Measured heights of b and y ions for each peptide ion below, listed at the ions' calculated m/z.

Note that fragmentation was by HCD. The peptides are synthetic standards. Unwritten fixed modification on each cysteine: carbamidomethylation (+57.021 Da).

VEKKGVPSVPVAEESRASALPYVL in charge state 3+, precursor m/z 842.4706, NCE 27
132.102 : 1 y1
231.170 : 10 y2
462.779 : 3 b9^2
485.308 : 2 b4
491.286 : 19 y4
511.306 : 1 b10^2
542.330 : 1 b5
560.840 : 3 b11^2
596.358 : 1 b12^2
604.370 : 2 y5
641.398 : 10 b6
660.880 : 2 b13^2
825.483 : 1 b8
882.486 : 1 b17^2
924.551 : 8 b9
926.002 : 2 b18^2
961.521 : 23 b19^2
1018.063 : 100 b20^2
1148.121 : 33 b22^2
1197.655 : 3 b23^2

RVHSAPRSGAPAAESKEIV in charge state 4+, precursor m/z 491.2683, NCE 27
118.086 : 14 y1
231.170 : 2 y2
276.156 : 2 b5^2
340.521 : 6 b10^3
372.872 : 3 b11^3
388.213 : 2 y7^2
393.236 : 1 b3
396.551 : 5 b12^3
463.244 : 2 b14^3
472.258 : 3 y9^2
488.308 : 3 y4
510.278 : 100 b10^2
551.305 : 2 b5
575.340 : 15 y5
577.968 : 32 b17^3
594.323 : 71 b12^2
615.662 : 18 b18^3
629.842 : 29 b13^2
694.363 : 13 b14^2
704.383 : 11 y6
706.381 : 4 y14^2
737.879 : 8 b15^2
775.420 : 8 y7
785.415 : 1 y16^2
801.927 : 3 b16^2
846.457 : 2 y8
866.448 : 1 b17^2

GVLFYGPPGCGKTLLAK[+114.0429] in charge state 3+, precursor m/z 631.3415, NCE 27
157.097 : 13 b2
261.156 : 44 y1
270.181 : 43 b3
332.193 : 28 y2
417.250 : 10 b4
445.277 : 7 y3
558.361 : 2 y4
579.819 : 8 y10^2
580.313 : 8 b5
628.345 : 100 y11^2
637.334 : 3 b6
656.856 : 64 y12^2
659.409 : 2 y5
738.387 : 50 y13^2
811.922 : 26 y14^2
844.525 : 3 y7
868.464 : 8 y15^2
1004.556 : 2 y8
1061.577 : 5 y9
1158.630 : 16 y10
1255.683 : 3 y11
1312.704 : 2 y12

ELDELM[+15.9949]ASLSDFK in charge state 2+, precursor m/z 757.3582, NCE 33
147.113 : 32 y1
243.134 : 26 b2
294.181 : 85 y2
358.161 : 51 b3
409.208 : 23 y3
457.718 : 3 y8^2
487.203 : 22 b4
496.240 : 58 y4
514.260 : 10 y9^2
600.288 : 6 b5
609.324 : 31 y5
696.356 : 66 y6
747.323 : 3 b6
767.393 : 100 y7
914.429 : 75 y8
1027.513 : 32 y9
1156.555 : 13 y10
1271.582 : 27 y11

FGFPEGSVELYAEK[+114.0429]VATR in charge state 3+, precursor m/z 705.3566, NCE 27
175.119 : 3 y1
205.097 : 14 b2
276.167 : 6 y2
344.709 : 2 y5^2
347.204 : 9 y3
352.166 : 13 b3
409.230 : 2 y6^2
444.749 : 5 y7^2
446.272 : 8 y4
449.218 : 1 b4
526.280 : 4 y8^2
578.261 : 1 b5
582.822 : 2 y9^2
688.410 : 7 y5
696.878 : 1 y11^2
740.394 : 1 y12^2
768.904 : 6 y13^2
817.453 : 9 y6
833.426 : 4 y14^2
881.952 : 100 y15^2
888.490 : 14 y7
950.425 : 2 b9
955.486 : 4 y16^2
983.997 : 3 y17^2
1051.553 : 10 y8
1063.510 : 3 b10
1164.637 : 4 y9
1293.680 : 4 y10

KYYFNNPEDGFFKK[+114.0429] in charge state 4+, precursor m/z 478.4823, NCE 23
261.156 : 5 y1
292.166 : 3 b2
358.674 : 3 b5^2
361.182 : 33 y8^3
389.251 : 3 y2
415.695 : 5 b6^2
428.222 : 2 y6^2
437.211 : 1 y10^3
455.229 : 25 b3
492.743 : 3 y7^2
536.319 : 8 y3
541.269 : 100 y8^2
598.291 : 4 y9^2
602.297 : 22 b4
683.388 : 2 y4
716.340 : 18 b5
740.409 : 4 y5
830.383 : 13 b6
855.436 : 9 y6
984.479 : 5 y7
1081.531 : 1 y8

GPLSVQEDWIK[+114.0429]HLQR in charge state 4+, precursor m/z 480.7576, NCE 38
155.081 : 63 b2
175.119 : 51 y1
268.166 : 14 b3
277.164 : 8 y4^2
303.178 : 37 y2
355.198 : 13 b4
398.233 : 17 y5^2
416.262 : 45 y3
454.775 : 23 y6^2
547.815 : 22 y7^2
553.320 : 100 y4
605.328 : 14 y8^2
733.879 : 6 y10^2
795.458 : 79 y5
908.542 : 27 y6
1094.622 : 10 y7
1209.649 : 9 y8
1338.691 : 8 y9

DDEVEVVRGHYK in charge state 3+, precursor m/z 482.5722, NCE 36
147.113 : 74 y1
231.061 : 100 b2
310.176 : 67 y2
330.682 : 8 y5^2
360.104 : 26 b3
380.217 : 14 y6^2
429.751 : 43 y7^2
447.235 : 3 y3
494.272 : 88 y8^2
504.257 : 11 y4
543.806 : 65 y9^2
608.328 : 20 y10^2
660.358 : 31 y5
665.841 : 4 y11^2
759.426 : 38 y6
858.494 : 39 y7
987.537 : 53 y8
1086.605 : 6 y9

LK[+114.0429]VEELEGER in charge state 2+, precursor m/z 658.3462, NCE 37
175.119 : 11 y1
304.162 : 1 y2
356.229 : 4 b2
361.183 : 14 y3
455.298 : 5 b3
490.226 : 7 y4
601.804 : 2 y9^2
603.310 : 14 y5
732.352 : 17 y6
861.395 : 51 y7
960.463 : 100 y8
1202.601 : 6 y9

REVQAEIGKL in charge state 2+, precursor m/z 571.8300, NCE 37
132.102 : 2 y1
260.197 : 11 y2
286.151 : 2 b2
317.218 : 11 y3
385.219 : 4 b3
430.302 : 3 y4
513.278 : 11 b4
584.315 : 20 b5
713.358 : 100 b6
826.442 : 19 b7
883.463 : 33 b8
1011.558 : 3 b9